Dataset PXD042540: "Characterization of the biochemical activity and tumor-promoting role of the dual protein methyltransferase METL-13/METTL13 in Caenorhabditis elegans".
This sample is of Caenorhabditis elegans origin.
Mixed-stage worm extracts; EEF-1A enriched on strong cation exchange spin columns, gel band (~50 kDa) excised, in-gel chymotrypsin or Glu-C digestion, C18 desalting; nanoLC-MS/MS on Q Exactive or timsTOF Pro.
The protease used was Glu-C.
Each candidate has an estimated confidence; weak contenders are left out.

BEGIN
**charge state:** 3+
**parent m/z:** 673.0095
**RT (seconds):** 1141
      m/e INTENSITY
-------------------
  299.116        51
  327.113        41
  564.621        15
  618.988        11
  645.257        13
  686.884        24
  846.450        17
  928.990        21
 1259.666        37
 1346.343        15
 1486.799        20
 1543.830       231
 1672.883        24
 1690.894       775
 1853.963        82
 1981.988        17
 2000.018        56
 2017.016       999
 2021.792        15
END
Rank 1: YYFGNINLPRDKFLQE (confidence 0.90)
Molecular formula: C95H137N23O26
Theoretical neutral mass: 2016.0105 Da
Cleavages seen: 6 of 15
Protein match: Lupus La protein (ssb-1, O01806)
Neutral mass: 2016.007 Da
Stretches of unproven order: N7-E16
Fragment annotation: 1259.666 y_10 | 686.884 y_11++ | 1486.799 y_12 | 1543.830 y_13 | 1690.894 y_14 | 1853.963 y_15 | 645.257 b_5 | 1672.883 y_14-H2O | 2017.016 precursor